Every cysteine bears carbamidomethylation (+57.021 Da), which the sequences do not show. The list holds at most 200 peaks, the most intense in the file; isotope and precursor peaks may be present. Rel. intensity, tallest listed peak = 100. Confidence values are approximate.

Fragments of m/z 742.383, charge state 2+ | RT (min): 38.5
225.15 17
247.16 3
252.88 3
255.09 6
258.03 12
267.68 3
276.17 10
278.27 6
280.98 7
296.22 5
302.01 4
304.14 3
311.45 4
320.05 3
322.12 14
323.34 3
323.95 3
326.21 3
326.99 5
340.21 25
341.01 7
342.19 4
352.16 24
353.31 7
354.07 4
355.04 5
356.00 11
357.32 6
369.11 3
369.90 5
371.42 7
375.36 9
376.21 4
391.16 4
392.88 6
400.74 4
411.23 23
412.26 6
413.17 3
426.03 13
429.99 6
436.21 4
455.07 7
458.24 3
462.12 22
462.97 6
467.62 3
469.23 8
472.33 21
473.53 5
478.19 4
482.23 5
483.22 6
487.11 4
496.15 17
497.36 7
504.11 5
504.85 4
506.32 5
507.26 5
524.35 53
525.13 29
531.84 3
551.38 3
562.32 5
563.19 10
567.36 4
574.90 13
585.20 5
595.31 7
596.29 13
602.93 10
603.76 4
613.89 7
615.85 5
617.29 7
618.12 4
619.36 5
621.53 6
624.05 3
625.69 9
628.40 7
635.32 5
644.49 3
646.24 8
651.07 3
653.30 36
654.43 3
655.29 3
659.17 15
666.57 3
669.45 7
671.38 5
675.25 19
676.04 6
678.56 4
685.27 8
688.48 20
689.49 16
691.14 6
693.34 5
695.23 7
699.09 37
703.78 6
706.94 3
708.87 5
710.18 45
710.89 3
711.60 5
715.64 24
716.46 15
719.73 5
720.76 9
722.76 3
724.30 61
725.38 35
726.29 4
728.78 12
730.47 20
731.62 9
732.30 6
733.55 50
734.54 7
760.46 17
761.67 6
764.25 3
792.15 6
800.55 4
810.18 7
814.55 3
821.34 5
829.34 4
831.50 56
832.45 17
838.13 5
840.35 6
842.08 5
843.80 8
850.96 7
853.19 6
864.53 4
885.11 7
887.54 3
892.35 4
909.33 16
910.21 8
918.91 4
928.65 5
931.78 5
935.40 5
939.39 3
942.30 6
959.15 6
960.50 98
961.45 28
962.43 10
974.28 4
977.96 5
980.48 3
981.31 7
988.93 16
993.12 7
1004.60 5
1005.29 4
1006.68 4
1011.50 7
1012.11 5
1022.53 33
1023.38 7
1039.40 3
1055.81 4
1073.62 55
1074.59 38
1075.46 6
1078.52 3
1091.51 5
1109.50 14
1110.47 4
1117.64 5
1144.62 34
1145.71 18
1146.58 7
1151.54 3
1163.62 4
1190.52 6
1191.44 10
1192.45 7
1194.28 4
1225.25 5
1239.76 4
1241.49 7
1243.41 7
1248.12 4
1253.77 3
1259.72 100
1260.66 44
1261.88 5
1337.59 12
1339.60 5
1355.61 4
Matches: {"SHDALEANALSVEK": "99%"}
Calculated mass: 1482.7314 Da
Bond coverage: 12 of 13
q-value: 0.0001
Neutral mass: 1482.751 Da
Stretches of unproven order: N8-A9
Annotated peaks: {"276.17": "y2", "375.36": "y3", "760.46": "y7", "831.50": "y8", "960.50": "y9", "1073.62": "y10", "1144.62": "y11", "1259.72": "y12", "699.09": "y13++", "225.15": "b2", "340.21": "b3", "411.23": "b4", "524.35": "b5", "653.30": "b6", "724.30": "b7", "909.33": "b9", "1022.53": "b10", "1109.50": "b11", "1337.59": "b13", "628.40": "y6-H2O", "322.12": "b3-H2O", "506.32": "b5-H2O", "635.32": "b6-H2O", "821.34": "b8-NH3", "1091.51": "b11-H2O", "733.55": "precursor-H2O++", "412.26": "b4 M+1", "654.43": "b6 M+1", "725.38": "b7 M+1", "832.45": "y8 M+1", "910.21": "b9 M+1", "961.45": "y9 M+1", "1023.38": "b10 M+1", "1074.59": "y10 M+1", "1110.47": "b11 M+1", "1145.71": "y11 M+1", "1260.66": "y12 M+1"}

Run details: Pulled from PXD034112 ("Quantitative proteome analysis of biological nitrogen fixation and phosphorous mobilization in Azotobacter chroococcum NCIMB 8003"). Experimental condition: organism: Azotobacter chroococcum; strain: NCIMB 8003; material: cells. Digest: trypsin. Recorded with CID fragmentation (instrument: Orbitrap Fusion). Fragment masses are of low resolution, good to about 0.5 m/z.